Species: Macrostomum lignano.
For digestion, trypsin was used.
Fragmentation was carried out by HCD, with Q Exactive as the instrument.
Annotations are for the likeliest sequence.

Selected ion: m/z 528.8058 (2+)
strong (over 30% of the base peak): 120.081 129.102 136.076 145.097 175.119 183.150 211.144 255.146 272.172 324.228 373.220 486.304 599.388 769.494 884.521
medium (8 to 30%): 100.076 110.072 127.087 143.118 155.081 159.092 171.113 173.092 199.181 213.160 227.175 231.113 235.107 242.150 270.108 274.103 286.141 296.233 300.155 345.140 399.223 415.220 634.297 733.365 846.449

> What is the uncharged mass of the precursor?
First m/z − 1.00728, then × 2: 1055.597 Da.

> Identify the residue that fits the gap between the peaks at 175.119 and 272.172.
It works out to 97.053, which fits proline (P) (residue mass 97.053).

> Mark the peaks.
[(175.119, "y1"), (272.172, "y2"), (373.220, "y3"), (486.304, "y4"), (599.388, "y5"), (769.494, "y7"), (884.521, "y8"), (173.092, "b2"), (345.140, "b4"), (255.146, "y2-NH3"), (155.081, "b2-H2O"), (270.108, "b3-H2O"), (145.097, "a2"), (274.103, "TDG internal"), (286.141, "DGL internal"), (399.223, "DGLL internal")]

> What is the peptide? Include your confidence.
- ATDGLLLTPR, probability 0.99

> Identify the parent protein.
Carboxylesterase type B domain-containing protein (BOX15_Mlig018316g1, A0A267FF20), residues 2045 to 2054.